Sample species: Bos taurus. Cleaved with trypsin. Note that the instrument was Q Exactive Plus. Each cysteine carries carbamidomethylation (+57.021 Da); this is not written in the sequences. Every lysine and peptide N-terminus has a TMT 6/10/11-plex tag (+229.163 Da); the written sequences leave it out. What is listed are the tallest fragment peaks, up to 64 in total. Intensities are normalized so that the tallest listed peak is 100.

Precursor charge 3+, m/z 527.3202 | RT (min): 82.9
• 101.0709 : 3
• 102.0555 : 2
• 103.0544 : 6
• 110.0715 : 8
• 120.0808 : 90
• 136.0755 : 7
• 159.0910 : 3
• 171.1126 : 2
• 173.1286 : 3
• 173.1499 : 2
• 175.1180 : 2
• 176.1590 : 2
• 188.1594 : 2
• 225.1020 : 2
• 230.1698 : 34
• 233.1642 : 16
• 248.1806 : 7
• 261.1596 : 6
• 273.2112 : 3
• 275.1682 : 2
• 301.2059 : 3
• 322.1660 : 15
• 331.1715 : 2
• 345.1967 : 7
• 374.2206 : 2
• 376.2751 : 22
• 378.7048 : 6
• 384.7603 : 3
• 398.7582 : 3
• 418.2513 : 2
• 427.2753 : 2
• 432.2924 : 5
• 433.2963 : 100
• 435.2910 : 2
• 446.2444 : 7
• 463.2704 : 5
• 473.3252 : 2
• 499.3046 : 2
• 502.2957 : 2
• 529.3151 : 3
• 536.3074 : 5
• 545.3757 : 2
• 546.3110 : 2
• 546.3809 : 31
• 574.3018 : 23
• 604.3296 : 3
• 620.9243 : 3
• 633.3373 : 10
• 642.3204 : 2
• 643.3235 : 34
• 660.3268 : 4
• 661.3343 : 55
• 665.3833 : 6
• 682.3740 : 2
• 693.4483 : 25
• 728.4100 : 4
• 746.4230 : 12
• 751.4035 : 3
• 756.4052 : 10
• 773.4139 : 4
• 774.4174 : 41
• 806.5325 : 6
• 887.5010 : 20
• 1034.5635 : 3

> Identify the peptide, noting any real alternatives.
#1 DTQSIIFLGK	99%

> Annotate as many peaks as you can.
376.2751 y1
433.2963 y2
546.3809 y3
693.4483 y4
806.5325 y5
345.1967 b1
446.2444 b2
574.3018 b3
661.3343 b4
774.4174 b5
887.5010 b6
1034.5635 b7
643.3235 b4-18
756.4052 b5-18
418.2513 a2
546.3110 a3
633.3373 a4
746.4230 a5
171.1126 int. LG
233.1642 int. IF-28
261.1596 int. IF
101.0709 immonium Q
120.0808 immonium F
230.1698 cleaved tag